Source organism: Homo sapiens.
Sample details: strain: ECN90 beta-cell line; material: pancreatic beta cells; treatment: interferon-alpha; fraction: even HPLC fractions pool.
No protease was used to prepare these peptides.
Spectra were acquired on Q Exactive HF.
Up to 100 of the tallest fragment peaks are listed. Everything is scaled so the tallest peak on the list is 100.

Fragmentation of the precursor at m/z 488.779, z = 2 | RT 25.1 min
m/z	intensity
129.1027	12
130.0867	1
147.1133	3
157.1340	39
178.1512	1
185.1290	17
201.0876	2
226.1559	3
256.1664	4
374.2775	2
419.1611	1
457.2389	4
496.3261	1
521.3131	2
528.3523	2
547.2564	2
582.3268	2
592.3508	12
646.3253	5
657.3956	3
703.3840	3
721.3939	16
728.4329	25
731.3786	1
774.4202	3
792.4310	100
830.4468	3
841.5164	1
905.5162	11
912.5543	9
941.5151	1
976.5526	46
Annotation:
147.1133	y1
374.2775	y3
521.3131	y4
592.3508	y5
721.3939	y6
792.4310	y7
905.5162	y8
185.1290	b2
256.1664	b3
731.3786	b7
830.4468	b8
129.1027	y1-H2O
130.0867	y1-NH3
528.3523	y5-CH4SO
657.3956	y6-CH4SO
703.3840	y6-H2O
728.4329	y7-CH4SO
774.4202	y7-H2O
841.5164	y8-CH4SO
157.1340	a2
976.5526	parent
201.0876	internal AE
419.1611	internal AEAM(+15.99)
Plausible peptides:
1. AIAEAM(+15.99)KVK (0.99)
Cleavages seen: 8 of 8 | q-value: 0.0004 | Species: Homo sapiens | Precursor neutral mass: 975.543 Da | Order taken from the database: none